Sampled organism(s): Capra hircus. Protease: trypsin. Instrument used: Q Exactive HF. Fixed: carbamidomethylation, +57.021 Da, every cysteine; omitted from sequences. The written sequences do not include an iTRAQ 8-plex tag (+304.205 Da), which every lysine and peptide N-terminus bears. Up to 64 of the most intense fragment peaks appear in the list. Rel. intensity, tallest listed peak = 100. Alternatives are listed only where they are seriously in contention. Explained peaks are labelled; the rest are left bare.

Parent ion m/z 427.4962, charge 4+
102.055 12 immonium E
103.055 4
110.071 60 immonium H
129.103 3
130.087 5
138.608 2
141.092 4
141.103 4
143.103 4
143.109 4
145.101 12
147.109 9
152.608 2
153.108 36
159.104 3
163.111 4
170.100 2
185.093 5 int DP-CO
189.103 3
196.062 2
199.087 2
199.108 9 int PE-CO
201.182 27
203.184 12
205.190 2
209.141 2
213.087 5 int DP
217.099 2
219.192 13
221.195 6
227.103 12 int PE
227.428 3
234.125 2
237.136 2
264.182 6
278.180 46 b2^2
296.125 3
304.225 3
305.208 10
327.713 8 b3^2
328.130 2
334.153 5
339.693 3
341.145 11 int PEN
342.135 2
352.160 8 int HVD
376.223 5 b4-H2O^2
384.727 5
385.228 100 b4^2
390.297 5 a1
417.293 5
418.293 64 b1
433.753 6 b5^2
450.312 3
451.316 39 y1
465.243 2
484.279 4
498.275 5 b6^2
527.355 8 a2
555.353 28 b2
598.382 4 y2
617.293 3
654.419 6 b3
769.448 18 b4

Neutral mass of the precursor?
Applying (m/z − 1.00728) × 4 yields 1705.956 Da.

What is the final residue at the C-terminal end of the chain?
That is lysine (K).

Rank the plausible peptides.
LHVDPENFK [near certain, 99%]

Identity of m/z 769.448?
m/z 769.448 = b4; the first 4 residues (LHVD), charge 1+.

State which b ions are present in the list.
b1, b2, b3, b4, b5 and b6.

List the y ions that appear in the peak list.
y1 and y2.